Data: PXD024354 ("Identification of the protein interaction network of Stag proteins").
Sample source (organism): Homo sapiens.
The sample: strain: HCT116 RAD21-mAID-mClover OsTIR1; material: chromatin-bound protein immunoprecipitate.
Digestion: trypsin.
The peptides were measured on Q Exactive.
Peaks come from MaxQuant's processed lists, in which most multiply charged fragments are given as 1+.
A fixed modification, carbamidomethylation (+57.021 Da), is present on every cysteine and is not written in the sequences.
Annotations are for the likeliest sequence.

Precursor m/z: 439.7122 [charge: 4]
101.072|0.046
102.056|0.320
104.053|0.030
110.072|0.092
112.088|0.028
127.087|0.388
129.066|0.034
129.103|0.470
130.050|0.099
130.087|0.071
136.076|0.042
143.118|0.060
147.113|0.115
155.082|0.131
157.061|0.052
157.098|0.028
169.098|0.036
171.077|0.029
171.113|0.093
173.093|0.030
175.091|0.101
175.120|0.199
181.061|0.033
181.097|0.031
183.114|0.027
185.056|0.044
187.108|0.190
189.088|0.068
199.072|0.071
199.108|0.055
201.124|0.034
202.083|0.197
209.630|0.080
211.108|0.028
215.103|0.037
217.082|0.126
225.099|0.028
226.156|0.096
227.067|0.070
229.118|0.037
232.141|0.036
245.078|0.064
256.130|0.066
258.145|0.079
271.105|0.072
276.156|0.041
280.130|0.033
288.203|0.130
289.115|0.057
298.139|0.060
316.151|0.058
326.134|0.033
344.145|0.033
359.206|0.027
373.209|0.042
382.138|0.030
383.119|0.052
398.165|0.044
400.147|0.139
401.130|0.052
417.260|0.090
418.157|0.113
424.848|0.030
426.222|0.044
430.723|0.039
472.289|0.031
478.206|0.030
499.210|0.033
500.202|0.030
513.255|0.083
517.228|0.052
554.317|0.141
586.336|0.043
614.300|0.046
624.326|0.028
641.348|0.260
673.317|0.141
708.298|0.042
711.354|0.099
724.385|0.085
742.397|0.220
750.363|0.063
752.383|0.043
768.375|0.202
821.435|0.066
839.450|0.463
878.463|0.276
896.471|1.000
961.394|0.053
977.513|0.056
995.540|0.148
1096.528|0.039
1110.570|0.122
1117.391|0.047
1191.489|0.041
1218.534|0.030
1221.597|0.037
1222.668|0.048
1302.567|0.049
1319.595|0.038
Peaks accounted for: [(102.06, "immonium E"), (110.07, "immonium H"), (112.09, "immonium R-NH3"), (127.09, "GP-CO internal"), (129.10, "y1-H2O"), (130.09, "y1-NH3"), (147.11, "y1"), (155.08, "GP internal"), (157.10, "VG internal"), (171.08, "TS-H2O internal"), (171.11, "PT-CO internal"), (181.10, "PT-H2O internal"), (185.06, "b2-NH3"), (187.11, "DV-CO internal"), (189.09, "TS internal"), (199.07, "SE-H2O internal"), (199.11, "PT internal"), (201.12, "EV-CO internal"), (202.08, "b2"), (211.11, "EV-H2O internal"), (215.10, "DV internal"), (217.08, "SE internal"), (225.10, "SH internal"), (227.07, "ED-H2O internal"), (229.12, "EV internal"), (245.08, "ED internal"), (256.13, "GPT internal"), (271.11, "b3-H2O"), (289.12, "b3"), (298.14, "SEV-H2O internal"), (316.15, "SEV internal"), (326.13, "VED-H2O internal"), (344.15, "VED internal"), (400.15, "b4-H2O"), (401.13, "b4-NH3"), (417.26, "y3"), (418.16, "b4"), (500.20, "b5-NH3"), (517.23, "b5"), (554.32, "y4"), (624.33, "y5-NH3"), (641.35, "y5"), (724.39, "y6-H2O"), (742.40, "y6"), (821.44, "y7-H2O"), (839.45, "y7"), (878.46, "y8-H2O"), (896.47, "y8"), (995.54, "y9"), (1110.57, "y10"), (1221.60, "y11-H2O")]
Top hit: SNSEVEDVGPTSHNRK, 0.99
Modifications: none; Calculated monoisotopic mass: 1754.8184 Da; Precursor error: +0.8 ppm; Cleavages seen: 13 of 15; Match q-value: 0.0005; Source protein: Probable ATP-dependent RNA helicase DDX10 (DDX10, Q13206); Protein positions: 829-844; Precursor neutral mass: 1754.820 Da